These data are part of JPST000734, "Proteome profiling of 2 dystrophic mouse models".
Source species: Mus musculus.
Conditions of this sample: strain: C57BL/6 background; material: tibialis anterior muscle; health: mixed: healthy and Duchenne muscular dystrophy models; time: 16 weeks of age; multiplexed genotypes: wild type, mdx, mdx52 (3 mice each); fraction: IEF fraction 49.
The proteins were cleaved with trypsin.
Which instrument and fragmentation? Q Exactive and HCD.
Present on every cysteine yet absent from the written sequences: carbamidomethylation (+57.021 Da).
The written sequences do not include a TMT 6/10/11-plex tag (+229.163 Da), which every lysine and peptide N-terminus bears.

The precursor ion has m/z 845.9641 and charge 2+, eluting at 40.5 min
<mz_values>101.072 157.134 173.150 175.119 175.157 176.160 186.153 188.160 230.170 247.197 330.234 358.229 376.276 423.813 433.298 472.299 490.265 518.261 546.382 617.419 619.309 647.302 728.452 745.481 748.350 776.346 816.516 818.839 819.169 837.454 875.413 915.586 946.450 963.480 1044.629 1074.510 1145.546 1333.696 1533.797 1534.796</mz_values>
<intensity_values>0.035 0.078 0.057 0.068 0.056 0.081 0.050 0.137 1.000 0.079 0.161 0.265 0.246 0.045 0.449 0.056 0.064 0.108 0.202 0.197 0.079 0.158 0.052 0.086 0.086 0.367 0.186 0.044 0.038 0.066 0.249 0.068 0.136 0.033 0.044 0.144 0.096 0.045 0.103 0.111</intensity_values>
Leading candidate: QCEEVAQALGK
Chance of being right: 99%
Modified residues: only the fixed ones
Elemental formula: C66[13C]8H125N17[15N]2O23S
Calculated monoisotopic mass: 1689.9126 Da
Error: +0.6 ppm
Source protein: Galactokinase (Galk1, Q9R0N0)
Protein positions: 242-252
Protein's organism: Mus musculus
Observed mass: 1689.914 Da
Residues the ladder does not order: none
Peak annotations:
mz,ion
101.072,immonium Q
230.170,whole tag
330.234,a1
358.229,b1
376.276,y1
433.298,y2
490.265,a2
518.261,b2
546.382,y3
617.419,y4
619.309,a3
647.302,b3
728.452,y5-NH3
745.481,y5
748.350,a4
776.346,b4
816.516,y6
837.454,p-NH3²⁺
875.413,b5
915.586,y7
946.450,b6
1044.629,y8
1074.510,b7
1145.546,b8
1333.696,y10